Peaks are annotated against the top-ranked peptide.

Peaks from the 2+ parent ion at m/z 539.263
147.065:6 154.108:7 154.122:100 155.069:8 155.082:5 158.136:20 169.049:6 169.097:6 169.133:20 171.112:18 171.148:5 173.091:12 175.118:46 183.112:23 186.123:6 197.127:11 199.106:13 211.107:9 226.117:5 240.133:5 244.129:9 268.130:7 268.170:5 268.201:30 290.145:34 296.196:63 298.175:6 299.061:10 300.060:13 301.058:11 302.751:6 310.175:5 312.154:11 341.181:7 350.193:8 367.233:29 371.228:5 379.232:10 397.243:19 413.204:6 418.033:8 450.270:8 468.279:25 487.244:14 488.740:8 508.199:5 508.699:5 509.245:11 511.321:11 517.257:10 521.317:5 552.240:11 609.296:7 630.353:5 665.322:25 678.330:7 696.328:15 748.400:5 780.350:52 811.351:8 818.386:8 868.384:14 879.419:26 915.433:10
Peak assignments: y1 (175.118); y2 (290.145); y4 (552.240); y5 (665.322); y6 (780.350); y7 (879.419); y8++ (488.740); b2 (199.106); b3 (298.175); b4 (413.204); a2 (171.112); internal PVD (312.154)
Sequences that fit:
* TPVDLFDDR [0.99]
Modified residues: none; Chemical formula: C47H72N12O17; Theoretical neutral mass: 1076.5138 Da; Source protein: Oxygen-evolving enhancer protein 3, chloroplastic (PSBQ, P12852); Position in protein: 53-61; Species: Chlamydomonas reinhardtii; Cleavage: one end was not made by the enzyme; Order taken from the database: F6-D7

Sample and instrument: This sample is of Chlamydomonas reinhardtii origin. Experimental condition: material: cells; extract: N-terminal peptides enriched by strong cation exchange; mix: wild type (light label) and metacaspase mutant (heavy label). The digestion used trypsin. The measurements used Q Exactive HF as the mass spectrometer and HCD for fragmentation.